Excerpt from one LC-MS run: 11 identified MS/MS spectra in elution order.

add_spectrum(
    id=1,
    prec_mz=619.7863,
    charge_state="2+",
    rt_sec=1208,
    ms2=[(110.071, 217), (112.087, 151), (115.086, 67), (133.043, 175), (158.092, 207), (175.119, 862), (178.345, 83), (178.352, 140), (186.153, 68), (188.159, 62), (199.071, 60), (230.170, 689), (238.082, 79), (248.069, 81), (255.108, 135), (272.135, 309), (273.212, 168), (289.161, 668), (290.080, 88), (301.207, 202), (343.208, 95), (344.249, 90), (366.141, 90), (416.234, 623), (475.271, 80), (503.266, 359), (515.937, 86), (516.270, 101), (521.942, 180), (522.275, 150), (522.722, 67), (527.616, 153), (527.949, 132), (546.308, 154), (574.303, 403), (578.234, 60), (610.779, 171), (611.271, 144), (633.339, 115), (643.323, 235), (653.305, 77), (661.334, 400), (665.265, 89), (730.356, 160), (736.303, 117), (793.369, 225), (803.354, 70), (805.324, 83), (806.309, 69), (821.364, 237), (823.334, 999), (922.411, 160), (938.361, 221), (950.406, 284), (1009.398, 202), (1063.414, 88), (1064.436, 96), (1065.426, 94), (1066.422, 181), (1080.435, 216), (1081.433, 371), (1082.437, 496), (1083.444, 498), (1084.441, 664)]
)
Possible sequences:
1. (tmt)-ADSASC(cam)ENR (0.99)
Formula: C44[13C]4H80N15[15N]O20S | Matched intensity: 63%
Assigned peaks:
mz,ion
175.12,y1
289.16,y2
578.23,y4
665.27,y5
736.30,y6
823.33,y7
938.36,y8
301.21,b1
416.23,b2
503.27,b3
574.30,b4
661.33,b5
821.36,b6
950.41,b7
158.09,y1-NH3
272.14,y2-NH3
805.32,y7-H2O
806.31,y7-NH3
643.32,b5-H2O
803.35,b6-H2O
273.21,a1
475.27,a3
546.31,a4
633.34,a5
793.37,a6
922.41,a7
610.78,precursor-H2O++
611.27,precursor-NH3++
248.07,int SC(cam)
290.08,int C(cam)E
112.09,Imm-R-NH3
133.04,Imm-C(cam)
230.17,intact tag

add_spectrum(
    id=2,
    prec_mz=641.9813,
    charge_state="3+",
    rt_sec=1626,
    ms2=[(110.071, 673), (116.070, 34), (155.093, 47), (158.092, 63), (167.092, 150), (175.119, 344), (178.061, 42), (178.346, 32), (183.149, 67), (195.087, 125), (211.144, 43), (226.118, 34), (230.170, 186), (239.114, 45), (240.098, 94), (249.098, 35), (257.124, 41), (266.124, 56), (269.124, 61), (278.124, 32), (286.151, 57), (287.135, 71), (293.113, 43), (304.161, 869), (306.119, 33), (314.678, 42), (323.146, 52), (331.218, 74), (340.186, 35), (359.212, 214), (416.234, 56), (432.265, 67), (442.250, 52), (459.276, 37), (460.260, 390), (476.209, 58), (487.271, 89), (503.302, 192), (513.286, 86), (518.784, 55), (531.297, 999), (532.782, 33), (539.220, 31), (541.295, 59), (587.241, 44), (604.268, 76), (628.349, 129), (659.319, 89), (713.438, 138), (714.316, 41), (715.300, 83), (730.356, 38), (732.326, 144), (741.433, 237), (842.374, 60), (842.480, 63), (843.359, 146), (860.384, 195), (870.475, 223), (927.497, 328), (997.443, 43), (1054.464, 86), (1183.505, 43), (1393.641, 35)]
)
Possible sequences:
1. (tmt)-ETAPLEGHQQQGDER (0.99)
Formula: C76[13C]4H127N24[15N]O30 | Matched intensity: 87%
Assigned peaks:
mz,ion
175.12,y1
304.16,y2
476.21,y4
604.27,y5
732.33,y6
860.38,y7
997.44,y8
1054.46,y9
1183.51,y10
1393.64,y12
359.21,b1
460.26,b2
531.30,b3
628.35,b4
741.43,b5
870.48,b6
927.50,b7
532.78,b8++
158.09,y1-NH3
286.15,y2-H2O
287.14,y2-NH3
587.24,y5-NH3
714.32,y6-H2O
715.30,y6-NH3
842.37,y7-H2O
843.36,y7-NH3
442.25,b2-H2O
513.29,b3-H2O
331.22,a1
432.27,a2
503.30,a3
713.44,a5
842.48,a6
167.09,int GH-CO
183.15,int PL-CO
195.09,int GH
211.14,int PL
257.12,int QQ
266.12,int HQ
323.15,int GHQ
340.19,int PLE
110.07,Imm-H
230.17,intact tag

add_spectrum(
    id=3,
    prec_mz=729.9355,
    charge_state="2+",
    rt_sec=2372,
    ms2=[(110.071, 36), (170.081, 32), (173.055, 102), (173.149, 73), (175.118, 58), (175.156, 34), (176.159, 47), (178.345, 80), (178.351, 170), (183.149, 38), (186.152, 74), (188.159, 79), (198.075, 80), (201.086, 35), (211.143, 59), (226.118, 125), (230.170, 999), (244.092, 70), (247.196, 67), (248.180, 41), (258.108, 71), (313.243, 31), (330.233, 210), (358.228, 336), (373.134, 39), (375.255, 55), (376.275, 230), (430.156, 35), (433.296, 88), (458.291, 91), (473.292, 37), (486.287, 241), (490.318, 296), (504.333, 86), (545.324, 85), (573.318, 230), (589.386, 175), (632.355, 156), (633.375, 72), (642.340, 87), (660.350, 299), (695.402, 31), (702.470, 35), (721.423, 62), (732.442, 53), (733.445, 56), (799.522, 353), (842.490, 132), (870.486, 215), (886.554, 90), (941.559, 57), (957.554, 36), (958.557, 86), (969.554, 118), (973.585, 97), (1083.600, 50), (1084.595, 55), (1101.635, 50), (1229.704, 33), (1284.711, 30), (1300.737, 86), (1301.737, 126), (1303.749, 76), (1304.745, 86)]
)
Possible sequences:
1. (tmt)-QQSSPLVNK(tmt) (0.99)
Formula: C58[13C]8H113N15[15N]2O19 | Matched intensity: 67%
Assigned peaks:
mz,ion
376.28,y1
490.32,y2
589.39,y3
702.47,y4
799.52,y5
886.55,y6
973.59,y7
1101.64,y8
358.23,b1
486.29,b2
573.32,b3
660.35,b4
870.49,b6
969.55,b7
1083.60,b8
473.29,y2-NH3
642.34,b4-H2O
330.23,a1
458.29,a2
545.32,a3
632.36,a4
842.49,a6
941.56,a7
721.42,precursor-NH3++
183.15,int PL-CO
211.14,int PL
230.17,intact tag
1084.60,b8 isotope

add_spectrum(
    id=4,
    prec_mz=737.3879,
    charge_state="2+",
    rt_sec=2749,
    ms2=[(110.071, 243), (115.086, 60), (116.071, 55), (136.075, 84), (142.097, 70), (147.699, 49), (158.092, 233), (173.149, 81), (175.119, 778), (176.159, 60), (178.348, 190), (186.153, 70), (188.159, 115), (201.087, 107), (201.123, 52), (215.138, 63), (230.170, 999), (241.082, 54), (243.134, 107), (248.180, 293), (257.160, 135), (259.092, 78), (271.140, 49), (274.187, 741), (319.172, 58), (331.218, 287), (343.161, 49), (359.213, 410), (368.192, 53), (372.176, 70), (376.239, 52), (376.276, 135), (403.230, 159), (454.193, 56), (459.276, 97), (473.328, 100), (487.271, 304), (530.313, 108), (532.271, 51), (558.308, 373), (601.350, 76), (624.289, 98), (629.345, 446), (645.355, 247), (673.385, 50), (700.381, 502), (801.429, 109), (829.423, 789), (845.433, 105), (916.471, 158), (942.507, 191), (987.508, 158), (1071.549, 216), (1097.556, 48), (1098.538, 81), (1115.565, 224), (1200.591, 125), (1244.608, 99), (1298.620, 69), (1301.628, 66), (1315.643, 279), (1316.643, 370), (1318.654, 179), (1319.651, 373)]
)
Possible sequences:
1. (tmt)-EQAAAELEEVR (0.99)
Formula: C59[13C]4H105N16[15N]O23 | Matched intensity: 72%
Assigned peaks:
mz,ion
175.12,y1
274.19,y2
403.23,y3
532.27,y4
645.36,y5
845.43,y7
916.47,y8
987.51,y9
1115.57,y10
359.21,b1
487.27,b2
558.31,b3
629.35,b4
700.38,b5
829.42,b6
942.51,b7
1071.55,b8
1200.59,b9
158.09,y1-NH3
257.16,y2-NH3
1097.56,y10-H2O
1098.54,y10-NH3
331.22,a1
459.28,a2
530.31,a3
601.35,a4
801.43,a6
201.09,int AE
215.14,int EL-CO
241.08,int EE-H2O
243.13,int EL
259.09,int EE
271.14,int QAA
343.16,int AAAE
372.18,int ELE
230.17,intact tag

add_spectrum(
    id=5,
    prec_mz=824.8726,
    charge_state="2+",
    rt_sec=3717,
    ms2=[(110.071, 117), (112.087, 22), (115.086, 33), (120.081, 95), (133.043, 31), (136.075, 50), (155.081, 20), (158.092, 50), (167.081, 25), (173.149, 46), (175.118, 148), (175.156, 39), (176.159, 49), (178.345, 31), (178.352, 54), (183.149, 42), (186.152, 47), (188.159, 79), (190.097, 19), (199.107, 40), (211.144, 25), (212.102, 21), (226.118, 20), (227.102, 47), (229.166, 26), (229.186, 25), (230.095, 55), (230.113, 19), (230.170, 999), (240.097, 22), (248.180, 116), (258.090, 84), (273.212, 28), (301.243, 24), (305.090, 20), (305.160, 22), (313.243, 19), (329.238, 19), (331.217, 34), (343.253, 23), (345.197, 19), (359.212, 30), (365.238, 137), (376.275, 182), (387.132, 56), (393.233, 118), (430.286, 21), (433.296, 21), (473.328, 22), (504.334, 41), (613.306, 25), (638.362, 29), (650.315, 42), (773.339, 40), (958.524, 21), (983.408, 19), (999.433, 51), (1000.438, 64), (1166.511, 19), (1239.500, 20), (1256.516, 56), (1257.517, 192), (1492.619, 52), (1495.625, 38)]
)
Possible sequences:
1. (tmt)-YPC(cam)PEC(cam)GSFFR (0.99)
Formula: C71[13C]4H106N17[15N]O20S2 | Matched intensity: 51%
Assigned peaks:
mz,ion
175.12,y1
613.31,y5
773.34,y6
999.43,y8
1256.52,y10
393.23,b1
650.32,b3
158.09,y1-NH3
305.16,y2-NH3
1239.50,y10-NH3
365.24,a1
305.09,int C(cam)GS
387.13,int C(cam)PE
112.09,Imm-R-NH3
120.08,Imm-F
133.04,Imm-C(cam)
136.08,Imm-Y
230.17,intact tag
1000.44,y8 isotope

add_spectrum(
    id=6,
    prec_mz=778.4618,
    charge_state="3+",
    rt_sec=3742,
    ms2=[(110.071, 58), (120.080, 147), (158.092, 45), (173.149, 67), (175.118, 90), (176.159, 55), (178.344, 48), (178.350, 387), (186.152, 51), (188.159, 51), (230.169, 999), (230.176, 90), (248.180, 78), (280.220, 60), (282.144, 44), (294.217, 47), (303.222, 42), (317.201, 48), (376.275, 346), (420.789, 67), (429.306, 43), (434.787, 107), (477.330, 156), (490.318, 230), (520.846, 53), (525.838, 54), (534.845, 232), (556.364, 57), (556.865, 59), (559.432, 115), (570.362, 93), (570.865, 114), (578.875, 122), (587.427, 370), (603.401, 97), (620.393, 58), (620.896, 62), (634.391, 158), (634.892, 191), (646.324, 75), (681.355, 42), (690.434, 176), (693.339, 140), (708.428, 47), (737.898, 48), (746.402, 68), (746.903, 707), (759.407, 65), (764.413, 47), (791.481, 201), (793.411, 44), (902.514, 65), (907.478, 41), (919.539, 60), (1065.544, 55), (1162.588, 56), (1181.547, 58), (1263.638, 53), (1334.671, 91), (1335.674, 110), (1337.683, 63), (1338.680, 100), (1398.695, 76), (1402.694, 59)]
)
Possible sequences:
1. (tmt)-K(tmt)PPSISAQFQTSLNK(tmt) (0.99)
Formula: C97[13C]12H180N23[15N]3O29 | Matched intensity: 50%
Assigned peaks:
mz,ion
376.28,y1
490.32,y2
603.40,y3
690.43,y4
791.48,y5
919.54,y6
587.43,b1
294.22,b1++
434.79,b4++
534.85,b6++
570.36,b7++
634.39,b8++
902.51,y6-NH3
525.84,b6-H2O++
559.43,a1
282.14,int PPS
120.08,Imm-F
230.17,intact tag
570.87,b7++ isotope
634.89,b8++ isotope

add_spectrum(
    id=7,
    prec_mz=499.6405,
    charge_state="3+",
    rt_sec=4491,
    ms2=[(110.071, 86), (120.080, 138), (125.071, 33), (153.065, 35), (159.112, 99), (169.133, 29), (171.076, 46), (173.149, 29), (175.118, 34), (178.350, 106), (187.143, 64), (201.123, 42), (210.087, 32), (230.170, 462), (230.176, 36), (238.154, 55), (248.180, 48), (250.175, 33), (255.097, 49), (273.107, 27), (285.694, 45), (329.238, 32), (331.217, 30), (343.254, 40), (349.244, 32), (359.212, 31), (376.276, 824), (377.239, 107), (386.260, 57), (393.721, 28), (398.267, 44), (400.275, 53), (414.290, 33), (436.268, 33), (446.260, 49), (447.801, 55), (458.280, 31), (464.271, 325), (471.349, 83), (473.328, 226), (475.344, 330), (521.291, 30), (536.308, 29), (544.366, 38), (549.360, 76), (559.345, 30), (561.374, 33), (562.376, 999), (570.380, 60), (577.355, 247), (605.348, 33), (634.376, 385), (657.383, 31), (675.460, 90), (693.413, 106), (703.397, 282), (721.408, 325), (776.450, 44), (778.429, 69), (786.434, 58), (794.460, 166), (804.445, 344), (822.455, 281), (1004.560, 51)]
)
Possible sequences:
1. (tmt)-FSLGSTISVK(tmt) (0.99)
Formula: C63[13C]8H119N13[15N]2O19 | Matched intensity: 74%
Assigned peaks:
mz,ion
376.28,y1
475.34,y2
562.38,y3
675.46,y4
377.24,b1
464.27,b2
577.36,b3
634.38,b4
721.41,b5
822.46,b6
544.37,y3-H2O
446.26,b2-H2O
559.35,b3-H2O
703.40,b5-H2O
804.45,b6-H2O
1004.56,b8-H2O
349.24,a1
549.36,a3
693.41,a5
794.46,a6
201.12,int SL
120.08,Imm-F
230.17,intact tag

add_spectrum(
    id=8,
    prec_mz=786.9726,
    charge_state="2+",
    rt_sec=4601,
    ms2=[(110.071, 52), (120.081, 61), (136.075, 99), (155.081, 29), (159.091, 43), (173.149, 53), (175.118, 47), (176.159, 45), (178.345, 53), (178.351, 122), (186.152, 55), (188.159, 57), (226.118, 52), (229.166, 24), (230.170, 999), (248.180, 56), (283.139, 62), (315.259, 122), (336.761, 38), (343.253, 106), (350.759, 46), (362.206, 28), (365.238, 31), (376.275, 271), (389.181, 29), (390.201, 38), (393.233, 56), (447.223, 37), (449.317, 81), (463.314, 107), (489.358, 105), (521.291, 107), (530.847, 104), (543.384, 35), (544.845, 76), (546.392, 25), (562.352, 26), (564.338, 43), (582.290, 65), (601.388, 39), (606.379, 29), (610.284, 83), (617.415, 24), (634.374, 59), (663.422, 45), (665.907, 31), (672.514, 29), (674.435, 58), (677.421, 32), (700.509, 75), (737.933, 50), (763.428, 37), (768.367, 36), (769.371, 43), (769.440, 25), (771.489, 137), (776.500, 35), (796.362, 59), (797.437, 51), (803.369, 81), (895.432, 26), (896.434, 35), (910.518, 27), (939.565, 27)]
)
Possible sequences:
1. (tmt)-YQLYLSSLK(tmt) (0.99)
Formula: C69[13C]8H123N13[15N]2O19 | Matched intensity: 42%
Assigned peaks:
mz,ion
376.28,y1
489.36,y2
663.42,y4
776.50,y5
939.57,y6
393.23,b1
521.29,b2
634.37,b3
797.44,b4
910.52,b5
365.24,a1
606.38,a3
769.44,a4
136.08,Imm-Y
230.17,intact tag

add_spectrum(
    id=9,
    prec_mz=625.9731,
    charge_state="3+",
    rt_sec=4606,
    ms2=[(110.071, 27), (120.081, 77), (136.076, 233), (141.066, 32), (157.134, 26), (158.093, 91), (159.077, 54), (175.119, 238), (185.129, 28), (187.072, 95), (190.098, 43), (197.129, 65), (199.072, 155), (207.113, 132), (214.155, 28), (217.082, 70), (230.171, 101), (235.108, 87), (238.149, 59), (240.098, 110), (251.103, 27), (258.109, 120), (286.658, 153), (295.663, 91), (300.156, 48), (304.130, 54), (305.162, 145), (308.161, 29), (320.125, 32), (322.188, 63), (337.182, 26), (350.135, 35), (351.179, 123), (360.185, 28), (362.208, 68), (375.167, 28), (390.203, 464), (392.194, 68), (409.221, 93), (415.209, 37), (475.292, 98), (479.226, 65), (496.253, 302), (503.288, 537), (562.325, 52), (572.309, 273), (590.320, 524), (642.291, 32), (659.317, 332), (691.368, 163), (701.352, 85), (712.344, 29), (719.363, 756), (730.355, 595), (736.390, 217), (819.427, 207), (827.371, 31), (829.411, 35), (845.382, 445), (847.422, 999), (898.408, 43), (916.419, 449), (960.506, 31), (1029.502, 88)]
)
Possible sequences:
1. (tmt)-C(cam)LSEQIADAYSSFR (0.99)
Formula: C78[13C]4H127N20[15N]O27S | Matched intensity: 89%
Assigned peaks:
mz,ion
175.12,y1
322.19,y2
409.22,y3
496.25,y4
659.32,y5
730.36,y6
845.38,y7
916.42,y8
1029.50,y9
390.20,b1
503.29,b2
590.32,b3
719.36,b4
847.42,b5
960.51,b6
158.09,y1-NH3
305.16,y2-NH3
392.19,y3-NH3
479.23,y4-NH3
642.29,y5-NH3
712.34,y6-H2O
827.37,y7-H2O
898.41,y8-H2O
572.31,b3-H2O
701.35,b4-H2O
829.41,b5-H2O
362.21,a1
475.29,a2
562.33,a3
691.37,a4
819.43,a5
157.13,int IA-CO
159.08,int AD-CO
185.13,int IA
187.07,int AD
199.07,int SE-H2O
207.11,int AY-CO
217.08,int SE
235.11,int AY
240.10,int EQ-H2O
251.10,int YS
258.11,int EQ
300.16,int IAD
350.14,int DAY
120.08,Imm-F
136.08,Imm-Y
230.17,intact tag

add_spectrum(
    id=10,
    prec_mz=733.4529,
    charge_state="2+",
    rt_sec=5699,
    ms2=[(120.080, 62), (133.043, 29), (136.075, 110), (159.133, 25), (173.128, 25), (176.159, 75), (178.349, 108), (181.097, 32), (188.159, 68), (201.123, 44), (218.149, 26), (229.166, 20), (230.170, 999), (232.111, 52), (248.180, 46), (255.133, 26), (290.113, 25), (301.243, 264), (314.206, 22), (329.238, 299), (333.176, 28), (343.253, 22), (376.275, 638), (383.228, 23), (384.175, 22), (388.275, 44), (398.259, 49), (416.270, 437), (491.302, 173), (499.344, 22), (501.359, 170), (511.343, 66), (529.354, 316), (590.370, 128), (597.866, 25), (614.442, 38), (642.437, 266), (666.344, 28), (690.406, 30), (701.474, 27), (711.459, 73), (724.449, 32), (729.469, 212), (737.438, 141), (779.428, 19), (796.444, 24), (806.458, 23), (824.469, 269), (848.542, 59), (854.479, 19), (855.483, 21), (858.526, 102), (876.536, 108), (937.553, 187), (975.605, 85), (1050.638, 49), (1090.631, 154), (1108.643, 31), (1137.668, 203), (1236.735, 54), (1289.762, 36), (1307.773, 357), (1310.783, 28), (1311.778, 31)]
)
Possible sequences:
1. (tmt)-VSLLEYRK(tmt) (0.85)
Formula: C62[13C]8H118N14[15N]2O17 | Matched intensity: 65%
Assigned peaks:
mz,ion
376.28,y1
824.47,y4
937.55,y5
1050.64,y6
1137.67,y7
329.24,b1
416.27,b2
529.35,b3
642.44,b4
1090.63,b7
806.46,y4-H2O
398.26,b2-H2O
511.34,b3-H2O
301.24,a1
388.28,a2
501.36,a3
614.44,a4
724.45,precursor-H2O++
173.13,int SL-CO
201.12,int SL
314.21,int SLL
136.08,Imm-Y
230.17,intact tag

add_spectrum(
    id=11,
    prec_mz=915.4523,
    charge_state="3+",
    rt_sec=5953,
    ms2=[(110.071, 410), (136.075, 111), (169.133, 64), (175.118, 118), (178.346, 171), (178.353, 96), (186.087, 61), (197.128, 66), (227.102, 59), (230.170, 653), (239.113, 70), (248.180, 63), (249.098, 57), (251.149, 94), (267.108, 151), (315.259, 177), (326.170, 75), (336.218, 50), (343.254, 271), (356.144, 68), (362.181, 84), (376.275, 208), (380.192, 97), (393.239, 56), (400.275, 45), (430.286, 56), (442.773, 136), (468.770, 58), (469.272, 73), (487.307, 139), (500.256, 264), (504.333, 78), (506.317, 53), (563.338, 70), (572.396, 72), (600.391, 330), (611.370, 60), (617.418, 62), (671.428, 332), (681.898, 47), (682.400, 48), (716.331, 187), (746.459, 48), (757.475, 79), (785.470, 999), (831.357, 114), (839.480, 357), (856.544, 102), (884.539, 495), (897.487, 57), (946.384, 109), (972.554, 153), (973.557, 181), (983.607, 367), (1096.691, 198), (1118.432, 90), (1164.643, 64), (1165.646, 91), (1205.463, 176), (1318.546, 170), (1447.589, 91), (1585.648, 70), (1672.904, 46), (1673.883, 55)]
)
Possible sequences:
1. (tmt)-LSGLANVVLHELSGDDDTDQNM(ox)R (0.99)
Formula: C110[13C]4H187N32[15N]O43S | Matched intensity: 70%
Assigned peaks:
mz,ion
175.12,y1
343.25,b1
430.29,b2
487.31,b3
600.39,b4
671.43,b5
785.47,b6
884.54,b7
983.61,b8
1096.69,b9
681.90,b11++
500.26,y4-CH4SO
716.33,y6-CH4SO
831.36,y7-CH4SO
946.38,y8-CH4SO
1118.43,y10-CH4SO
1205.46,y11-CH4SO
1318.55,y12-CH4SO
1447.59,y13-CH4SO
315.26,a1
572.40,a4
757.48,a6
856.54,a7
186.09,int AN
239.11,int HE-CO
249.10,int HE-H2O
251.15,int LH
267.11,int HE
362.18,int LHE-H2O
380.19,int LHE
110.07,Imm-H
230.17,intact tag
682.40,b11++ isotope

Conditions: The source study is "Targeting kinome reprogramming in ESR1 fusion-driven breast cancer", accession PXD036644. Organisms in this study: Homo sapiens and Mus musculus. The sample: material: patient-derived xenograft tumor; clinical group: ER-positive breast cancer; fraction: 04. Proteins were subjected to digestion with trypsin. Instrument: LTQ Orbitrap (fragmentation by HCD).